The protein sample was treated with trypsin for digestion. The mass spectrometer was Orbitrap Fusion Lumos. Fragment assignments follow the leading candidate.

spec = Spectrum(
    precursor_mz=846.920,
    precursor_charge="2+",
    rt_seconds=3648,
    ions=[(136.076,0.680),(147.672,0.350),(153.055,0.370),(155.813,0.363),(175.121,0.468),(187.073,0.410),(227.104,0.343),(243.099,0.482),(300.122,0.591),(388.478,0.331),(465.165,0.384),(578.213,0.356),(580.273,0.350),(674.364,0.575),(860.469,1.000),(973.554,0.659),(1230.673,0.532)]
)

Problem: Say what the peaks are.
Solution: {"860.47": "y7", "136.08": "Y immonium", "973.55": "y8", "300.12": "b3", "674.36": "y5", "243.10": "b2", "175.12": "y1", "187.07": "EG internal", "465.17": "EGYD internal", "578.21": "b5"}

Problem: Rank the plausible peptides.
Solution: (ac)-AEGYDAALSVAEWLR
Probability correct: 0.99

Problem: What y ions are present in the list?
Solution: y1, y5, y7 and y8.

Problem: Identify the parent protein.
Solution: Arf-GAP with Rho-GAP domain, ANK repeat and PH domain-containing protein 1 (Arap1, Q4LDD4), residues 2 to 16.

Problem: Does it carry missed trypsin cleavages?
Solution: None present.